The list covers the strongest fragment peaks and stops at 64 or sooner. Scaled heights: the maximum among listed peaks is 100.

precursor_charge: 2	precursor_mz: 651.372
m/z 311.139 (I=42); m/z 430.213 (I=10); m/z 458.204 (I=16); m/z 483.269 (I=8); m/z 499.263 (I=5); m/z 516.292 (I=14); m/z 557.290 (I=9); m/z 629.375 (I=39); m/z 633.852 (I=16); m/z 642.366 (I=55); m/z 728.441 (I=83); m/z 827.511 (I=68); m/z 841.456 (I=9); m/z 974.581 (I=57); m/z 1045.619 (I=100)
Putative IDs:
1. QQAFVVINNLR | 0.99
Modified residues: none
Calculated monoisotopic mass: 1300.7252 Da
Backbone bonds with an ion: 6 of 10
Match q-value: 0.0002
Residues the ladder does not order: N8-R11
Annotated peaks:
m/z 516.292: y4
m/z 629.375: y5 +I
m/z 728.441: y6 +V
m/z 827.511: y7 +V
m/z 974.581: y8 +F
m/z 1045.619: y9 +A
m/z 499.263: y4-NH3
m/z 311.139: b3-NH3
m/z 458.204: b4-NH3
m/z 642.366: precursor-H2O++

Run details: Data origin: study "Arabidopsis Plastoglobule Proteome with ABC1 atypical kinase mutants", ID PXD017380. Taxon: Arabidopsis thaliana. Recorded for this sample: strain: Col-0; time: 2.5 weeks growth; medium: soil, 16 hour photoperiod. Digested with trypsin. Mass spectrometer used: Q Exactive.